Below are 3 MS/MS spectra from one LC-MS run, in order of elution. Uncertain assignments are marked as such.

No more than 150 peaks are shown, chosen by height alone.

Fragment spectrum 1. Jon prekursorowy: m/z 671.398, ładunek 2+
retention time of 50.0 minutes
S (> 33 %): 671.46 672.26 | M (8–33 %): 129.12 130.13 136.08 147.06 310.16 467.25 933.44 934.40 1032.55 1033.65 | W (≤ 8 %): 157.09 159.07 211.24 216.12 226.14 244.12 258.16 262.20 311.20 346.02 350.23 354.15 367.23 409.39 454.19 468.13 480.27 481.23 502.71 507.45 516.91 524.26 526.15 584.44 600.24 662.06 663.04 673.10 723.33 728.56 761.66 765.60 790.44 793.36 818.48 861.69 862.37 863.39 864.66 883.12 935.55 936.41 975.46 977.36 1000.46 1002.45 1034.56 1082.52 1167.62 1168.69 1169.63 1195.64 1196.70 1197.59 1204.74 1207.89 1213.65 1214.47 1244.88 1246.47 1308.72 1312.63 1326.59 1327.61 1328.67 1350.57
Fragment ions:
* 147.06 = y1
* 1213.65 = y10
* 226.14 = b2
* 354.15 = b3
* 1082.52 = b9
* 1195.64 = b10
* 129.12 = y1-H2O
* 1167.62 = a10
* 1214.47 = y10 iso1
Hits: {"KPQNLPFKELK": 0.55, "none of these": 0.45}
Observed mass: 1340.781 Da

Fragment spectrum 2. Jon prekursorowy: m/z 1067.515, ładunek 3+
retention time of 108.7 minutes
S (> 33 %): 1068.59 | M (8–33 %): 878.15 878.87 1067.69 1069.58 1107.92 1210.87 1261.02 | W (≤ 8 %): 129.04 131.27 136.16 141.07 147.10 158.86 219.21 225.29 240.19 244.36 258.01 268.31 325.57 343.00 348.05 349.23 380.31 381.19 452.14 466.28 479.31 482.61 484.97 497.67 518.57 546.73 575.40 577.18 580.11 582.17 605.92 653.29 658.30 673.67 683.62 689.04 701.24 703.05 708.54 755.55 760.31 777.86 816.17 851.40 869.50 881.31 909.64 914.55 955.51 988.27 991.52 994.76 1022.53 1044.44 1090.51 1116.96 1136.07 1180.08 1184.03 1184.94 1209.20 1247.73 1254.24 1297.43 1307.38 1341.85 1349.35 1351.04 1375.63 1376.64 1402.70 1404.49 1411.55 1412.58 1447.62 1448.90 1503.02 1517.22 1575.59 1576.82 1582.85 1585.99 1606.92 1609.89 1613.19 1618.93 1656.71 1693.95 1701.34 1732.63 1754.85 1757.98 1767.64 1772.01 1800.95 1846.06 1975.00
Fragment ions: -
Hits: no peptide assigned
Observed mass: 3199.523 Da

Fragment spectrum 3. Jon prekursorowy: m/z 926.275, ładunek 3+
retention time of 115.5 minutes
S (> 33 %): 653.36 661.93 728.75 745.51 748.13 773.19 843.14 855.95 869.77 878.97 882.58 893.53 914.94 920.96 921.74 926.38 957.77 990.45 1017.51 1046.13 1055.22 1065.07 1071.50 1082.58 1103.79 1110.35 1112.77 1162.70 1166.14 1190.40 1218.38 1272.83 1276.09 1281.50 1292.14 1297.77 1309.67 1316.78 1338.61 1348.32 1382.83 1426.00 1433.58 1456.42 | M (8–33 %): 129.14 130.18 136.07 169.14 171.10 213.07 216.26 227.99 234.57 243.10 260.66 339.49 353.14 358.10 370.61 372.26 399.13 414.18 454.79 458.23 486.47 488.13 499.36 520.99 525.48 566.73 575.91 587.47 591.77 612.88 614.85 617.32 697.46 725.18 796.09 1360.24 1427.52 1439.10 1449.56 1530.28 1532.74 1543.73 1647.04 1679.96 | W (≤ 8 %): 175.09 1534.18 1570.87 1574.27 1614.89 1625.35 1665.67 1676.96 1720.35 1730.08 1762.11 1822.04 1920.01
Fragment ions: -
Hits: no peptide assigned
Observed mass: 2775.803 Da

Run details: Taxonomy: Xenopus laevis. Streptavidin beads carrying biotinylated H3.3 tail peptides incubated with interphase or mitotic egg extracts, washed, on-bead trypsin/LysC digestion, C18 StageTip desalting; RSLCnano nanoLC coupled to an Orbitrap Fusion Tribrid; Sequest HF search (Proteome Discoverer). Digestion protease: trypsin. MS/MS fragmentation: HCD. MS2 resolution: low (0.5 m/z tolerance).